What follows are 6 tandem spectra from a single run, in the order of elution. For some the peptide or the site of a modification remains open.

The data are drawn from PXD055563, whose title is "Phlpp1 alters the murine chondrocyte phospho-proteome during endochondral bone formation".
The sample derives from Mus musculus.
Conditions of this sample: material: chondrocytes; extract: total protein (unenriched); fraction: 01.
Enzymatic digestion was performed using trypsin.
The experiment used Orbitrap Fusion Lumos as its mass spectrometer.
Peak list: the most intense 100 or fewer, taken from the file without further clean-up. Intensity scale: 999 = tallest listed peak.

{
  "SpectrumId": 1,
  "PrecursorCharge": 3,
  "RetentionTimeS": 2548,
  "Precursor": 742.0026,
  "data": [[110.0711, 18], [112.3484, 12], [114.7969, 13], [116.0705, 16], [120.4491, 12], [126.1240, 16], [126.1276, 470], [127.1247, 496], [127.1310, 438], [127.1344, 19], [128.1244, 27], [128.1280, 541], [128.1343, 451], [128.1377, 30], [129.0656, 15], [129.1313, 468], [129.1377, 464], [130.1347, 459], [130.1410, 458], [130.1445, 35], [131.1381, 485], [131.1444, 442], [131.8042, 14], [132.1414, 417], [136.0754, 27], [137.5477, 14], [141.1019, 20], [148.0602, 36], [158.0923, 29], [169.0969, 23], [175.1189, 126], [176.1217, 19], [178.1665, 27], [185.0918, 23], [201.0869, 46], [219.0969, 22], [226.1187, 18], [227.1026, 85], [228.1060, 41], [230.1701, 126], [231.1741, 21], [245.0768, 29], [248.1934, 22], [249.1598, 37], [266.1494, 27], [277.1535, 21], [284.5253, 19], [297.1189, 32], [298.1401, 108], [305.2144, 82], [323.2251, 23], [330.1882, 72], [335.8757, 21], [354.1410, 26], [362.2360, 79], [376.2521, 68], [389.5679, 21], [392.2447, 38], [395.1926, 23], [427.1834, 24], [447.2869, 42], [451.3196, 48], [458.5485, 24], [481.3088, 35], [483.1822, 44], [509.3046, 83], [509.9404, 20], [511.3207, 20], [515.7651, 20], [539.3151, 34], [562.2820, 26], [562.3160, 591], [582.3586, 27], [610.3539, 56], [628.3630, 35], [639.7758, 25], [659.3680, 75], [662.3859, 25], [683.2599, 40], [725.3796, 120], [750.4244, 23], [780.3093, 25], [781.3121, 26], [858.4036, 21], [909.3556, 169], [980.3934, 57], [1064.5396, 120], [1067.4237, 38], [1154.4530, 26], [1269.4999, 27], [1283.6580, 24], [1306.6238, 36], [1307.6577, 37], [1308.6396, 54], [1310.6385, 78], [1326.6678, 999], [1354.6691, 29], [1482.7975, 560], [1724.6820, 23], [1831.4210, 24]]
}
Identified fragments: 148.0602 [y1 +E], 219.0969 [y2 +A], 683.2599 [y7], 909.3556 [y9 +PE], 980.3934 [y10 +A], 1067.4237 [y11 +S], 1154.4530 [y12 +S], 376.2521 [b1 +(tmtpro)-A], 447.2869 [b2 +A], 562.3160 [b3 +D], 659.3680 [b4 +P], 201.0869 [y2-H2O], 266.1494 [int. PPA], 298.1401 [int. PAE], 395.1926 [int. PPAE], 305.2144 [cleaved tag], 126.1240 [tag reporter], 126.1276 [tag reporter], 127.1247 [tag reporter], 127.1310 [tag reporter], 127.1344 [tag reporter], 128.1244 [tag reporter], 128.1280 [tag reporter], 128.1343 [tag reporter], 128.1377 [tag reporter], 129.1313 [tag reporter], 129.1377 [tag reporter], 130.1347 [tag reporter], 130.1410 [tag reporter], 130.1445 [tag reporter], 131.1381 [tag reporter], 131.1444 [tag reporter], 132.1414 [tag reporter]
Rank 1: (tmtpro)-AADPPAENSSAPEAEQGGAE plus a sodium ion in place of a proton (+21.982 Da), site not determined (0.90)

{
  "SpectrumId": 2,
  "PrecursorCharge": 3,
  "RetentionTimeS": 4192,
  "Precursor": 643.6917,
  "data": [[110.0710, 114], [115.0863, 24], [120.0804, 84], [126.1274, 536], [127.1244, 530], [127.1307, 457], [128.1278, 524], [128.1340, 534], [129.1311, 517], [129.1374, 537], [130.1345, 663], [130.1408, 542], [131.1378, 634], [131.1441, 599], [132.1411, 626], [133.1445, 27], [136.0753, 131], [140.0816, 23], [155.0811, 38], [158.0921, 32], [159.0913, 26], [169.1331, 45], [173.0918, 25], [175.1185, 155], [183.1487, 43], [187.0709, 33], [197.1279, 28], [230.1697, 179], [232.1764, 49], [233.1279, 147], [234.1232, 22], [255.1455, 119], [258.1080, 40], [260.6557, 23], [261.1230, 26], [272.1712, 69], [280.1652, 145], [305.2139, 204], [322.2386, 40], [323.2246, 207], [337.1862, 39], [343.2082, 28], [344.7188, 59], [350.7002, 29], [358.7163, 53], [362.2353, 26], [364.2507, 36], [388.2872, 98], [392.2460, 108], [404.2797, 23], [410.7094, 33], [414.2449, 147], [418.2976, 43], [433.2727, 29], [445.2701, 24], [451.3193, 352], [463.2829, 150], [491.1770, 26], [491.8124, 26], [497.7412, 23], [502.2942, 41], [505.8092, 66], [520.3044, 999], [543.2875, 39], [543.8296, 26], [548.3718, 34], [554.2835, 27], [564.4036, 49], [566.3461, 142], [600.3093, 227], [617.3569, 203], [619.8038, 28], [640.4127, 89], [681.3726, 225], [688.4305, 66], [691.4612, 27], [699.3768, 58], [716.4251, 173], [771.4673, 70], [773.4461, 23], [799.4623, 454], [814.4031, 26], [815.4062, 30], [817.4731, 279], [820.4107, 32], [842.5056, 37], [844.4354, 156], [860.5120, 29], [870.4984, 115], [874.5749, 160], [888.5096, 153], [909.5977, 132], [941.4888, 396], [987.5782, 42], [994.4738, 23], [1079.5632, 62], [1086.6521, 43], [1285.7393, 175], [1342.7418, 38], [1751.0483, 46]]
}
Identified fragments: 451.3193 [y1 +K(tmtpro)], 566.3461 [y2 +D], 681.3726 [y3 +D], 844.4354 [y4 +Y], 941.4888 [y5 +P], 392.2460 [b1 +(tmtpro)-S], 463.2829 [b2 +A], 520.3044 [b3 +G], 617.3569 [b4 +P], 716.4251 [b5 +V], 817.4731 [b6 +T], 888.5096 [b7 +A], 987.5782 [b8 +V], 445.2701 [b2-H2O], 502.2942 [b3-H2O], 799.4623 [b6-H2O], 870.4984 [b7-H2O], 364.2507 [a1], 688.4305 [a5], 860.5120 [a7], 155.0811 [int. GP], 169.1331 [int. PV-CO], 173.0918 [int. TA], 197.1279 [int. PV], 233.1279 [int. PY-CO], 261.1230 [int. PY], 491.1770 [int. PYDD], 136.0753 [imm Y], 305.2139 [cleaved tag], 126.1274 [tag reporter], 127.1244 [tag reporter], 127.1307 [tag reporter], 128.1278 [tag reporter], 128.1340 [tag reporter], 129.1311 [tag reporter], 129.1374 [tag reporter], 130.1345 [tag reporter], 130.1408 [tag reporter], 131.1378 [tag reporter], 131.1441 [tag reporter], 132.1411 [tag reporter], 133.1445 [tag reporter]
Rank 1: (tmtpro)-SAGPVTAVPYDDK(tmtpro) picked at isotope +1 (0.99)

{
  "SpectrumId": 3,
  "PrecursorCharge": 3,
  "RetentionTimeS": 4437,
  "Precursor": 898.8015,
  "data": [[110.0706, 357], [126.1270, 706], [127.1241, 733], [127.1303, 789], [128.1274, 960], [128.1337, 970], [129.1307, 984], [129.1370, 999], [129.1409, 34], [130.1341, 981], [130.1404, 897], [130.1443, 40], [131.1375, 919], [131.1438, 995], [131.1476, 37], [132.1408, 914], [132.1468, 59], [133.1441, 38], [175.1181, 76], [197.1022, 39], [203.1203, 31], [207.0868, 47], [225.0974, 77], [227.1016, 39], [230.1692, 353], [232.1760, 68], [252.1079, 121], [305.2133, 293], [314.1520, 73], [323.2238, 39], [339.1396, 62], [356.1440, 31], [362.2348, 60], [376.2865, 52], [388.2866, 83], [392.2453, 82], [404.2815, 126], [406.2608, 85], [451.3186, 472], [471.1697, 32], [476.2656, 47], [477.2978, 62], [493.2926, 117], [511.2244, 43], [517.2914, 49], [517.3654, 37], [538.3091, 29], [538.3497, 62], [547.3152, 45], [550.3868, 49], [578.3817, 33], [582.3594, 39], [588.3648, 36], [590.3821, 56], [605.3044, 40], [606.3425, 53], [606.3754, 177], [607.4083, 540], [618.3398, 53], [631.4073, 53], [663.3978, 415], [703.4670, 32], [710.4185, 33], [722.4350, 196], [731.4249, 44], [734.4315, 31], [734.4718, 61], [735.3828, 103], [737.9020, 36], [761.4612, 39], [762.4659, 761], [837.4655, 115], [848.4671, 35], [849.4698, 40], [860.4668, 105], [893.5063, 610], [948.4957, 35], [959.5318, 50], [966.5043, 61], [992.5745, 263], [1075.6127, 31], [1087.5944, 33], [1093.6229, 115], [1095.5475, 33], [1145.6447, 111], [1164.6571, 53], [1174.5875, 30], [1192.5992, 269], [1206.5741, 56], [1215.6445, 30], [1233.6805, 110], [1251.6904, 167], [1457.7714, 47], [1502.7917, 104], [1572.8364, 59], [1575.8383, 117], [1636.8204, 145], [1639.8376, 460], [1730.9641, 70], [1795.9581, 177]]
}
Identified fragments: 451.3186 [y1 +K(tmtpro)], 550.3868 [y2 +V], 607.4083 [y3 +G], 722.4350 [y4 +N(deam)], 837.4655 [y5 +D], 966.5043 [y6 +E], 1095.5475 [y7 +E], 1192.5992 [y8 +P], 392.2453 [b1 +(tmtpro)-S], 493.2926 [b2 +T], 606.3754 [b3 +I], 663.3978 [b4 +G], 762.4659 [b5 +V], 893.5063 [b6 +M], 992.5745 [b7 +V], 1093.6229 [b8 +T], 1164.6571 [b9 +A], 1251.6904 [b10 +S], 1502.7917 [b12 +HN], 590.3821 [y3-NH3], 948.4957 [y6-H2O], 1174.5875 [y8-H2O], 588.3648 [b3-H2O], 1075.6127 [b8-H2O], 1233.6805 [b10-H2O], 578.3817 [a3], 734.4718 [a5], 197.1022 [int. SH-CO], 207.0868 [int. SH-H2O], 225.0974 [int. SH], 227.1016 [int. PE], 252.1079 [int. HN], 339.1396 [int. SHN], 356.1440 [int. PEE], 471.1697 [int. PEED], 110.0706 [imm H], 305.2133 [cleaved tag], 126.1270 [tag reporter], 127.1241 [tag reporter], 127.1303 [tag reporter], 128.1274 [tag reporter], 128.1337 [tag reporter], 129.1307 [tag reporter], 129.1370 [tag reporter], 129.1409 [tag reporter], 130.1341 [tag reporter], 130.1404 [tag reporter], 130.1443 [tag reporter], 131.1375 [tag reporter], 131.1438 [tag reporter], 131.1476 [tag reporter], 132.1408 [tag reporter], 132.1468 [tag reporter], 133.1441 [tag reporter]
Rank 1: (tmtpro)-STIGVMVTASHNPEEDN(deam)GVK(tmtpro) (0.99)

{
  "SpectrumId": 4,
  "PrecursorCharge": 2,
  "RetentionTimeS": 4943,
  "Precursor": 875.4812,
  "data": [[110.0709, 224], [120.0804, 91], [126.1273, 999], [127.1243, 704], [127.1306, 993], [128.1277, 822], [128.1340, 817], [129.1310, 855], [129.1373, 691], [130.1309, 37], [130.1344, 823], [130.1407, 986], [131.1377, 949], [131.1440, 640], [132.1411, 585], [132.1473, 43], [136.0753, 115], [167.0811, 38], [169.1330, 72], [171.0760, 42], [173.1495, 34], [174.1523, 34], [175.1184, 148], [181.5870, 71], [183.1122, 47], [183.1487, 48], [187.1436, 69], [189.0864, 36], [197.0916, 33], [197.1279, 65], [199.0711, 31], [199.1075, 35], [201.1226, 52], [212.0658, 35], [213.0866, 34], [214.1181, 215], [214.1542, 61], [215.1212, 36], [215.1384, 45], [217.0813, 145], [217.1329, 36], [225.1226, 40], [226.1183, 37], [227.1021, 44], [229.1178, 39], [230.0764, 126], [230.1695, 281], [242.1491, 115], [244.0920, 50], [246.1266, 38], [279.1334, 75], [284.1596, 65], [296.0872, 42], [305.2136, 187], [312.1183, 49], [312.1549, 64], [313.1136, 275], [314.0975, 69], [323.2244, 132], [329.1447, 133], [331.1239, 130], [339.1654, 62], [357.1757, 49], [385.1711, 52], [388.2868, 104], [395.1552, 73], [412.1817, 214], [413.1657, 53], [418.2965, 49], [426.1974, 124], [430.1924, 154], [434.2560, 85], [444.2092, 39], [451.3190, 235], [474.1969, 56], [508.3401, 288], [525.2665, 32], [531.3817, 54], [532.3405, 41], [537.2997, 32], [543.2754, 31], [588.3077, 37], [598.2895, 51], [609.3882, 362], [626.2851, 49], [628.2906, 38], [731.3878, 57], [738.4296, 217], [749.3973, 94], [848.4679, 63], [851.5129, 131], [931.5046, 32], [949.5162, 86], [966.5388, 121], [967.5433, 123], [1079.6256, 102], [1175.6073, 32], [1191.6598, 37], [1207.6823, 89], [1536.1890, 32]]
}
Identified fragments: 451.3190 [y1 +K(tmtpro)], 508.3401 [y2 +G], 609.3882 [y3 +T], 738.4296 [y4 +E], 851.5129 [y5 +L], 966.5388 [y6 +D], 1079.6256 [y7 +I], 1207.6823 [y8 +Q], 214.1181 [b2 +VN], 329.1447 [b3 +D], 430.1924 [b4 +T], 543.2754 [b5 +I], 949.5162 [y6-NH3], 197.0916 [b2-NH3], 312.1183 [b3-NH3], 412.1817 [b4-H2O], 413.1657 [b4-NH3], 525.2665 [b5-H2O], 313.1136 [int. NDT-H2O], 331.1239 [int. NDT], 357.1757 [int. QID], 444.2092 [int. NDTI], 305.2136 [cleaved tag], 126.1273 [tag reporter], 127.1243 [tag reporter], 127.1306 [tag reporter], 128.1277 [tag reporter], 128.1340 [tag reporter], 129.1310 [tag reporter], 129.1373 [tag reporter], 130.1309 [tag reporter], 130.1344 [tag reporter], 130.1407 [tag reporter], 131.1377 [tag reporter], 131.1440 [tag reporter], 132.1411 [tag reporter], 132.1473 [tag reporter], 215.1212 [b2 13C], 967.5433 [y6 13C]
Rank 1: VNDTIQIDLETGK(tmtpro) (0.99)

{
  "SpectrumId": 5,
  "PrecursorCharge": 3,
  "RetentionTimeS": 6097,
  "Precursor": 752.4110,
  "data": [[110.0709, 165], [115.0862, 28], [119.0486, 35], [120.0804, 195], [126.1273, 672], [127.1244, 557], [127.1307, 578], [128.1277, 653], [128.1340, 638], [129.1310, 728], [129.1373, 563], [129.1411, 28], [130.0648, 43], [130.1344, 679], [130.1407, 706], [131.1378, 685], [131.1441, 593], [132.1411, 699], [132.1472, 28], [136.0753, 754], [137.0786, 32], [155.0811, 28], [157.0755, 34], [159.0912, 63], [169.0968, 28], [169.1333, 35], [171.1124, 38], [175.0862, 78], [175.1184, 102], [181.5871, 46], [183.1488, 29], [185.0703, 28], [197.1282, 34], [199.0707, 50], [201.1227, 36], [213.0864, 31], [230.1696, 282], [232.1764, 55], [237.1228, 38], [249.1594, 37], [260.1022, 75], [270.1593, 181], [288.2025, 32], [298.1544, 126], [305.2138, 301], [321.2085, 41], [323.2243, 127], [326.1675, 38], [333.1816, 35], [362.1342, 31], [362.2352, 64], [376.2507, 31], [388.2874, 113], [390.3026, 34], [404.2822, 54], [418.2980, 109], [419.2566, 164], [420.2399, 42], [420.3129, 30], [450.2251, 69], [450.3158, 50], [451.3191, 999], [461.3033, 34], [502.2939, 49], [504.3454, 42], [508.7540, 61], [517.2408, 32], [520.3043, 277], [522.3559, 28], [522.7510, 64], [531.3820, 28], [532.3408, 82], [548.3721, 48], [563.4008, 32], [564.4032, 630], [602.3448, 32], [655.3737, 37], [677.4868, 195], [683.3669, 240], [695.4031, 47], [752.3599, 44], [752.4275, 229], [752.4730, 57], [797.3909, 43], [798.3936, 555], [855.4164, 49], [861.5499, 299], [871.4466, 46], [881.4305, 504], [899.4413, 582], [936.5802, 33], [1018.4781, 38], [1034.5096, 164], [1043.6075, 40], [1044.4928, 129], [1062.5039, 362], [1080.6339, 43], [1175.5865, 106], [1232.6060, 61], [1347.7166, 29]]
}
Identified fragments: 451.3191 [y1 +K(tmtpro)], 564.4032 [y2 +I], 677.4868 [y3 +L], 936.5802 [y5 +GW(ox)], 1080.6339 [y7 +GS], 362.2352 [b1 +(tmtpro)-G], 419.2566 [b2 +G], 520.3043 [b3 +T], 683.3669 [b4 +Y], 798.3936 [b5 +D], 899.4413 [b6 +T], 1062.5039 [b7 +Y], 1175.5865 [b8 +I], 1232.6060 [b9 +G], 861.5499 [y4-H2O], 502.2939 [b3-H2O], 881.4305 [b6-H2O], 1044.4928 [b7-H2O], 655.3737 [a4], 871.4466 [a6], 1034.5096 [a7], 171.1124 [int. IG], 260.1022 [int. GW(ox)], 136.0753 [imm Y], 159.0912 [imm W], 305.2138 [cleaved tag], 126.1273 [tag reporter], 127.1244 [tag reporter], 127.1307 [tag reporter], 128.1277 [tag reporter], 128.1340 [tag reporter], 129.1310 [tag reporter], 129.1373 [tag reporter], 129.1411 [tag reporter], 130.1344 [tag reporter], 130.1407 [tag reporter], 131.1378 [tag reporter], 131.1441 [tag reporter], 132.1411 [tag reporter], 132.1472 [tag reporter], 137.0786 [imm Y 13C]
Rank 1: (tmtpro)-GGTYDTYIGSGW(ox)LIK(tmtpro) (0.75)

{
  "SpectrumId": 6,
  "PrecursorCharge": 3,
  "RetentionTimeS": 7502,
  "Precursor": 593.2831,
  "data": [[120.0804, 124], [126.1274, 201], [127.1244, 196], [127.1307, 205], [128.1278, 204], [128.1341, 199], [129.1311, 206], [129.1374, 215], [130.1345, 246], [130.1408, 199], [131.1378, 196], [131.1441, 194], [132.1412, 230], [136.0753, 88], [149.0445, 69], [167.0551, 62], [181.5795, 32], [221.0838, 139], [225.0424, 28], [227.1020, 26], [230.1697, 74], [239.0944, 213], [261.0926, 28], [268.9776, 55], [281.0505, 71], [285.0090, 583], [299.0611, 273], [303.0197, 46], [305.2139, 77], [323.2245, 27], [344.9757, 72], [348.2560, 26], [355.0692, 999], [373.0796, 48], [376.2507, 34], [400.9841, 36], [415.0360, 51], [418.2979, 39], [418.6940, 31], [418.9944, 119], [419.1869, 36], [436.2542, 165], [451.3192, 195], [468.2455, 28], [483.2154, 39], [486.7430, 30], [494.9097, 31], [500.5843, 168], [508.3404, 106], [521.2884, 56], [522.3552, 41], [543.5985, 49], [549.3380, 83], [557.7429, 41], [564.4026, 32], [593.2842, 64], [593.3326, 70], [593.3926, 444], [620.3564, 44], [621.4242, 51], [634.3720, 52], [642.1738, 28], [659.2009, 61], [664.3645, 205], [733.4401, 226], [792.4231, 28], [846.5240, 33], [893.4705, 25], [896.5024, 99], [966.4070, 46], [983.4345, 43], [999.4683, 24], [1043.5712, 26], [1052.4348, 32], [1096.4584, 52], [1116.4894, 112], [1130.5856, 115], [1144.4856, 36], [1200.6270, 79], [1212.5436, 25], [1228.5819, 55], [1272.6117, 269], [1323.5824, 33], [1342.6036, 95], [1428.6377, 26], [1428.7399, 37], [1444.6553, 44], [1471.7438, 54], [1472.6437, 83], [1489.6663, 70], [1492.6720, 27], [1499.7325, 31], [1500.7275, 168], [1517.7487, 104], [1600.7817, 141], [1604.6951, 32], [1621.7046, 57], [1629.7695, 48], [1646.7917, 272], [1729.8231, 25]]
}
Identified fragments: 659.2009 [y5], 436.2542 [b1 +(tmtpro)-M], 549.3380 [b2 +L], 664.3645 [b3 +D], 792.4231 [b4 +Q], 893.4705 [b5 +T], 1272.6117 [b8 +LLD(ca)], 1499.7325 [b10 +LN], 261.0926 [y2-H2O], 642.1738 [y5-NH3], 1096.4584 [y9-H2O], 1471.7438 [a10], 593.2842 [p+++], 305.2139 [cleaved tag], 126.1274 [tag reporter], 127.1244 [tag reporter], 127.1307 [tag reporter], 128.1278 [tag reporter], 128.1341 [tag reporter], 129.1311 [tag reporter], 129.1374 [tag reporter], 130.1345 [tag reporter], 130.1408 [tag reporter], 131.1378 [tag reporter], 131.1441 [tag reporter], 132.1412 [tag reporter]
Rank 1: (tmtpro)-MLDQTLLDLNEM with a calcium ion in place of two protons (+37.947 Da); the site is not settled (0.40)